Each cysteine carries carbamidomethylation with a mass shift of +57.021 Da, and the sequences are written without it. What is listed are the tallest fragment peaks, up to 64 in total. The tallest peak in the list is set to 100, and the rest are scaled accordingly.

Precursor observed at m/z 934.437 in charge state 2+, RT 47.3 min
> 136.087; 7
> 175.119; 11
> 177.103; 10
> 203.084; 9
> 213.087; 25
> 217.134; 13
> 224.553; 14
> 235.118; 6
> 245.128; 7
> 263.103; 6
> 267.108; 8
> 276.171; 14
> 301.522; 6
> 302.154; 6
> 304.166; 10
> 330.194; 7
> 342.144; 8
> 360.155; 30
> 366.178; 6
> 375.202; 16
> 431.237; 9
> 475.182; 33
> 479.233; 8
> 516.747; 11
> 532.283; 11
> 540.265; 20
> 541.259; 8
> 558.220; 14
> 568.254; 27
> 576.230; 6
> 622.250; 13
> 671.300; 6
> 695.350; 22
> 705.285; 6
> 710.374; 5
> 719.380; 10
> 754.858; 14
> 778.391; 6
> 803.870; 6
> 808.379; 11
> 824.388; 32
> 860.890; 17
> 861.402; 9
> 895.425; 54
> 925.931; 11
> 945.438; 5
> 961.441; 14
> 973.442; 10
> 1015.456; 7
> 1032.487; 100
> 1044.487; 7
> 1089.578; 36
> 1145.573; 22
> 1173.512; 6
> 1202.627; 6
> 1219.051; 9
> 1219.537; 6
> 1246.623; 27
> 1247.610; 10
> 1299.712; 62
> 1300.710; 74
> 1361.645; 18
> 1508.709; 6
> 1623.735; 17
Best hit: FPDFDTIHAEYTGQRA 0.99
Formula: C84H118N22O27
Explained intensity: 54%
Backbone bonds with an ion: 12 of 15
Precursor neutral mass: 1866.859 Da
Order taken from the database: G13-A16
Fragment assignments: 213.087 internal PD, 217.134 a2, 245.128 b2, 263.103 internal DF, 342.144 b3-H2O, 360.155 b3, 431.237 y4, 475.182 internal PDFD, 516.747 y9^2, 532.283 y5, 576.230 internal PDFDT, 622.250 b5, 695.350 y6, 705.285 b6-H2O, 754.858 y13^2, 803.870 y14-NH3^2, 824.388 y7, 860.890 y15^2, 895.425 y8, 925.931 p-NH3^2, 973.442 b8, 1015.456 y9-NH3, 1032.487 y9, 1044.487 b9, 1145.573 y10, 1173.512 b10, 1246.623 y11, 1361.645 y12, 1508.709 y13, 1623.735 y14
Likely interfering peptide: AMVEHPIPAMASITGSVR, 2+, precursor 933.98. Ions: 175.119 y1, 203.084 b2, 302.154 b3, 568.254 b5, 778.391 b7, 1089.578 y11, 1299.712 y13

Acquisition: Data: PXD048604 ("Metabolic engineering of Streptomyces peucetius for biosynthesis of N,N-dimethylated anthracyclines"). Organism(s): Streptomyces peucetius subsp. caesius. The peptides come from proteins digested with trypsin. Precursors were fragmented using HCD; instrument: Q Exactive HF.